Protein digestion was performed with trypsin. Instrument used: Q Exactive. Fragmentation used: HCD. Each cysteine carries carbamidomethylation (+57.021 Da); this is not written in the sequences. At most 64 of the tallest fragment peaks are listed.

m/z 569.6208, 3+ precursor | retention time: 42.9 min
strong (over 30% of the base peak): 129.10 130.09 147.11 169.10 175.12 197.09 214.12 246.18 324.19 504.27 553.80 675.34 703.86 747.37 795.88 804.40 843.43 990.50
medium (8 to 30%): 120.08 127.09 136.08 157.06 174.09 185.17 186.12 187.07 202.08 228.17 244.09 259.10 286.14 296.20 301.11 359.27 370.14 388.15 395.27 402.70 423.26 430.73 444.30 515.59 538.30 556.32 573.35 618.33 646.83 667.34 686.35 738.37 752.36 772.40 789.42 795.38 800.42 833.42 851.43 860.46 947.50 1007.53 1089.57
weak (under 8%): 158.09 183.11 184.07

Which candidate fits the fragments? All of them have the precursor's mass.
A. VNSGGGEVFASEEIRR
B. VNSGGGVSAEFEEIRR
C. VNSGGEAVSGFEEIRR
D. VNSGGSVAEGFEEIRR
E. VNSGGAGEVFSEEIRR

Answer: A
Matching b and y ions: 16 for A, 10 for B, 9 for C, 9 for D and 10 for E.

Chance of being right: 99%
Fragment annotation: y1 +R at 175.12 | y3 +IR at 444.30 | y4 +E at 573.35 | y6 +SE at 789.42 | y7 +A at 860.46 | y7(2+) at 430.73 | y8 +F at 1007.53 | y8(2+) at 504.27 | y9(2+) +V at 553.80 | y10(2+) +E at 618.33 | y11(2+) +G at 646.83 | y12(2+) +G at 675.34 | y13(2+) +G at 703.86 | y14(2+) +S at 747.37 | y15(2+) +N at 804.40 | b2 +VN at 214.12 | y1-NH3 at 158.09 | y4-NH3 at 556.32 | y6-NH3 at 772.40 | y7-NH3 at 843.43 | y8-NH3 at 990.50 | y9-NH3 at 1089.57 | y14-H2O(2+) at 738.37 | y15-H2O(2+) at 795.38 | y15-NH3(2+) at 795.88 | b2-NH3 at 197.09 | a2 at 186.12 | internal NS-CO at 174.09 | internal NS-H2O at 184.07 | internal GE at 187.07 | internal NS at 202.08 | internal GGE at 244.09 | internal NSG at 259.10 | internal GEV at 286.14 | internal GGGE at 301.11 | immonium F at 120.08